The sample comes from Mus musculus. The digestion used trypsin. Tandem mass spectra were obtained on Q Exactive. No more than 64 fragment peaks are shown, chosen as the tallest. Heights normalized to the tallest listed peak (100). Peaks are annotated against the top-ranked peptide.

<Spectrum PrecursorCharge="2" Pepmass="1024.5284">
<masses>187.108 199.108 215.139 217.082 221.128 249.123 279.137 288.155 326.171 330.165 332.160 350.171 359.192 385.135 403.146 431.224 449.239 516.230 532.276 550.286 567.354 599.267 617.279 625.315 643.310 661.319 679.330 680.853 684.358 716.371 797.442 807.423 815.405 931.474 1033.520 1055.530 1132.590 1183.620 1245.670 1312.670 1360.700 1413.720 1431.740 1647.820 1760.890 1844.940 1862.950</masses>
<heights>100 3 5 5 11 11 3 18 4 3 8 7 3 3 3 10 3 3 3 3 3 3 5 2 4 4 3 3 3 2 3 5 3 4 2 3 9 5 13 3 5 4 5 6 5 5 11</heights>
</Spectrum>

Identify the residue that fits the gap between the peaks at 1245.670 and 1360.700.
They sit 115.030 apart, and that matches aspartate (D) (residue mass 115.027).

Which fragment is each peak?
187.108: y2 +PA | 288.155: y3 +T | 249.123: b2 +TF | 350.171: b3 +T | 449.239: b4 +V | 550.286: b5 +T | 679.330: b6 +E | 807.423: b7 +K | 1033.520: b9 +PE | 1132.590: b10 +V | 1245.670: b11 +I | 1360.700: b12 +D | 680.853: b12^2+ | 1431.740: b13 +A | 716.371: b13^2+ | 1647.820: b15 +SE | 1760.890: b16 +L | 931.474: b17^2+ +T | 332.160: b3-H2O | 431.224: b4-H2O | 532.276: b5-H2O | 661.319: b6-H2O | 1413.720: b13-H2O | 815.405: b15-H2O^2+ | 221.128: a2 | 199.108: int(TP) | 215.139: int(LT) | 217.082: int(SE) | 326.171: int(PEV) | 330.165: int(VTE) | 359.192: int(TEK) | 403.146: int(DASE) | 625.315: int(PEVIDA)

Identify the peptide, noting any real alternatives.
TFTVTEKPEVIDASELTPA
Conf.: 99%
Lower-ranked matches: none found

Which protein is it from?
Immunoglobulin G-binding protein G (spg, P06654, Streptococcus sp.), residues 277 to 295.